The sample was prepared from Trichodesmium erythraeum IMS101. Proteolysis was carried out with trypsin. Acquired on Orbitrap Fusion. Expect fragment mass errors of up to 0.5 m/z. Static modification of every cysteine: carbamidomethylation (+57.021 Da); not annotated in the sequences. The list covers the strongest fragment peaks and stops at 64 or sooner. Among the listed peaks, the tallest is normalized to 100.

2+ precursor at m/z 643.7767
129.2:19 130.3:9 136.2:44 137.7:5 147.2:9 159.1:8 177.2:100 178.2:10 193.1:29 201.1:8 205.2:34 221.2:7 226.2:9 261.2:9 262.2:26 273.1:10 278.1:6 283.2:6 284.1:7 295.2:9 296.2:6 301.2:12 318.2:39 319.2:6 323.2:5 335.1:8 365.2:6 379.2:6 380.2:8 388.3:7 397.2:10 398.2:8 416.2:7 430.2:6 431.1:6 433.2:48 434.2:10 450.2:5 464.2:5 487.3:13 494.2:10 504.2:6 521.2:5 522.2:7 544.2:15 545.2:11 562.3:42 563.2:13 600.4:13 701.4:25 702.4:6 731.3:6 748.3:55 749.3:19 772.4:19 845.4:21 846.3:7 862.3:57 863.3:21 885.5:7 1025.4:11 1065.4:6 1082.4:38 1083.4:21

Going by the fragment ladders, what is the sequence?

In neutral form, the 2+ precursor at m/z 643.7767 has a mass of 1285.539 Da.

y series, reading in from the C-terminus, initial value water plus a proton (19.018):
y1 147.2: +128.2 = K/Q
y2 261.2: +114.0 = N
y3 318.2: +57.0 = G
y4 433.2: +115.0 = D
y5 562.3: +129.1 = E
y6 748.3: +186.0 = W
y7 862.3: +114.0 = N
y8 1025.4: +163.1 = Y
y9 1082.4: +57.0 = G
Subtracting the last y ion from MH+: 204.1 = perhaps F + G, or G + M(+15.99) (order unknown)

In the b series, reading runs from the N-terminus and begins at a proton (1.007):
b2 205.2: +204.2 = perhaps F + G, or G + M(+15.99) (order unknown)
b3 262.2: +57.0 = G

From these steps alone: [204.2 Da]GYNWEDGN(K/Q).

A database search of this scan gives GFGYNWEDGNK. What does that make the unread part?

204.2 = GF (calculated 204.090)
Its calculated mass is 1285.536 Da, and the precursor gives 1285.539.

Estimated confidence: 0.99
Marked peaks: y1 = 147.2 | y2 = 261.2 | y3 = 318.2 | y4 = 433.2 | y5 = 562.3 | y6 = 748.3 | y7 = 862.3 | y8 = 1025.4 | y9 = 1082.4 | b2 = 205.2 | b3 = 262.2 | y3-NH3 = 301.2 | y4-NH3 = 416.2 | y5-H2O = 544.2 | y6-NH3 = 731.3 | y7-NH3 = 845.4 | y8-H2O++ = 504.2 | y9-NH3 = 1065.4 | b5-H2O = 521.2 | b5-NH3 = 522.2 | a2 = 177.2 | a4 = 397.2 | imm. Y = 136.2 | imm. W = 159.1 | y4 isotope = 434.2 | y5 isotope = 563.2 | y6 isotope = 749.3 | y7-NH3 isotope = 846.3 | y7 isotope = 863.3 | y9 isotope = 1083.4